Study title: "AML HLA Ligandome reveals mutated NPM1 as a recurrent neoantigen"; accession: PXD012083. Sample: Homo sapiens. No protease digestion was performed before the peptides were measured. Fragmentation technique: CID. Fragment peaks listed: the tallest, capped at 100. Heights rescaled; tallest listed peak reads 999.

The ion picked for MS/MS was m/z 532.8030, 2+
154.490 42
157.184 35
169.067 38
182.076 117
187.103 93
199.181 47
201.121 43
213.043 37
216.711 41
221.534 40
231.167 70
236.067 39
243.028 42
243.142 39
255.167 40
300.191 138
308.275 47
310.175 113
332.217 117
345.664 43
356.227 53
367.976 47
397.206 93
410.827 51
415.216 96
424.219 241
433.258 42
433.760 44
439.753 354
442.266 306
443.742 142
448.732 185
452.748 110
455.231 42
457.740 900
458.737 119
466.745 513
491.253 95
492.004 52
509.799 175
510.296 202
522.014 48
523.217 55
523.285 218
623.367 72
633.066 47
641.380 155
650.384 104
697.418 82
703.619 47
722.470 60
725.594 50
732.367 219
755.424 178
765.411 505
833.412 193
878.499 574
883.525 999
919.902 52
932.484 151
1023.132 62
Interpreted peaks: 300.191 = b3, 310.175 = y2, 356.227 = int INK, 397.206 = b4-H2O, 415.216 = b4, 424.219 = y3, 433.258 = b8-H2O++, 433.760 = b8-NH3++, 439.753 = y7++, 442.266 = b8++, 510.296 = b5-H2O, 623.367 = b6-H2O, 641.380 = b6, 650.384 = y5, 755.424 = b7, 765.411 = y6, 878.499 = y7, 883.525 = b8
Proposed sequence: SVIDIINKY
Match confidence: 0.99
PTMs: none | Error: +0.1 ppm | Matched intensity: 48% | Backbone bonds with an ion: 6 of 8 | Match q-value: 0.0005 | From protein: Inactive phospholipase C-like protein 2 (PLCL2, Q9UPR0) | Position in protein: 498-506